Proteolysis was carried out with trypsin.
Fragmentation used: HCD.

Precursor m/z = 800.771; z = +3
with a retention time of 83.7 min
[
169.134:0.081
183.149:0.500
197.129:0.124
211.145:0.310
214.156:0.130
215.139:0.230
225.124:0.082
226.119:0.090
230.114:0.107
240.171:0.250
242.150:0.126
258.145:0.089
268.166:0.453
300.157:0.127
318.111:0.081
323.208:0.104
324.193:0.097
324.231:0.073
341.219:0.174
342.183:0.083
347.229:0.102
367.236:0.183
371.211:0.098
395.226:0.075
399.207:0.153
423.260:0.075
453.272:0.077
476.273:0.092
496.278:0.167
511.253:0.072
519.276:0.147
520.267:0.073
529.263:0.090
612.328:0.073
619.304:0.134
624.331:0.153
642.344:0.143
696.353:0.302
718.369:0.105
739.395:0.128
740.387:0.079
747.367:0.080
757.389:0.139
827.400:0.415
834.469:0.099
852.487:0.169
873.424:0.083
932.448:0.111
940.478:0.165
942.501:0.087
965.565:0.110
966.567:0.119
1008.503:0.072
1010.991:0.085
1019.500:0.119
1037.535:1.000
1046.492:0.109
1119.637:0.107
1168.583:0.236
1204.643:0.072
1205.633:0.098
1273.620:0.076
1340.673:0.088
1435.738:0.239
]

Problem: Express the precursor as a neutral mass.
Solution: 2399.291 Da = 3 × (m/z − 1.00728).

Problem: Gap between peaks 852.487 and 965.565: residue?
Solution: The residue mass of leucine or isoleucine (L/I) is 113.084, which matches the gap of 113.078.

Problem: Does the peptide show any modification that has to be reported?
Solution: No modifications to list.

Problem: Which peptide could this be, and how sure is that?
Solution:
- EIGITQPIIPGIMPIMGYESIK, 0.99

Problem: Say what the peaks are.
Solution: 347.23 is y3 | 476.27 is y4 | 696.35 is y6 | 827.40 is y7 | 940.48 is y8 | 1037.54 is y9 | 519.28 is y9 2+ | 1168.58 is y10 | 1435.74 is y13 | 718.37 is y13 2+ | 300.16 is b3 | 642.34 is b6 | 739.40 is b7 | 852.49 is b8 | 965.57 is b9 | 1119.64 is b11 | 225.12 is b2-H2O | 395.23 is b4-H2O | 496.28 is b5-H2O | 624.33 is b6-H2O | 834.47 is b8-H2O | 215.14 is a2 | 183.15 is int. PI-CO | 211.15 is int. PI | 226.12 is int. QP | 230.11 is int. TQ | 268.17 is int. IPG | 324.23 is int. PII | 342.18 is int. IMP | 399.21 is int. PGIM | 966.57 is b9 iso1

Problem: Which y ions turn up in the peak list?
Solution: y3, y4, y6, y7, y8, y9, y10 and y13.

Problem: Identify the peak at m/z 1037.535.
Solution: The peak at m/z 1037.535 is the ion y9, which here means the last 9 residues (PIMGYESIK), charge 1+.

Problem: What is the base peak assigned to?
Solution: m/z 1037.535 is due to y9, that is, the last 9 residues (PIMGYESIK), charge 1+.